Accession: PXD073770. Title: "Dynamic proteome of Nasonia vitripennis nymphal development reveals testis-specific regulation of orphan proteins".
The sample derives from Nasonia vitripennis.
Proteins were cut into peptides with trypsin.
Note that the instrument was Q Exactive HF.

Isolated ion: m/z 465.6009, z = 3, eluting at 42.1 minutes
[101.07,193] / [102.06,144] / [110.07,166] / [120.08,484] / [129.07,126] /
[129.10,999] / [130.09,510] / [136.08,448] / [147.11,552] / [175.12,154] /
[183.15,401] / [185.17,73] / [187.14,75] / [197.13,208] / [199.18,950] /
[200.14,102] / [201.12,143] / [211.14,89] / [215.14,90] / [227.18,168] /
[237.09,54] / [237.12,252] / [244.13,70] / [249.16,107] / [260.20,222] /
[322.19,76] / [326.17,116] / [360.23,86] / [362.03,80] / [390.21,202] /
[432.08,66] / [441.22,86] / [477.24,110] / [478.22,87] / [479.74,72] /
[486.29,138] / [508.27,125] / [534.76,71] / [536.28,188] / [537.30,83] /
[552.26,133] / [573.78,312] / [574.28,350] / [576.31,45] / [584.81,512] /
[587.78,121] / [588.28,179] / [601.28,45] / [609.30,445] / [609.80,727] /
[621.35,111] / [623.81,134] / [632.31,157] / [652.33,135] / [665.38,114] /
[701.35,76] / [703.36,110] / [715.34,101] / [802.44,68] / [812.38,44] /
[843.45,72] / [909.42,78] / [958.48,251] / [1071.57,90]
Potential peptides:
  IIPLDKDNPELK	near certain
Modified residues: none
Calculated mass: 1393.7817 Da
Protein: DNA damage-binding protein 1 (A0A7M7LMT6)
Protein positions: 145-156
Protein's organism: Nasonia vitripennis
Neutral mass: 1393.781 Da
Peak assignments: 147.11 is y_1; 260.20 is y_2; 486.29 is y_4; 843.45 is y_7; 958.48 is y_8; 479.74 is y_8++; 1071.57 is y_9; 536.28 is y_9++; 584.81 is y_10++; 390.21 is y_10+++; 227.18 is b_2; 129.10 is y_1-H2O; 130.09 is y_1-NH3; 576.31 is y_10-NH3++; 199.18 is a_2; 326.17 is PLD internal; 102.06 is imm E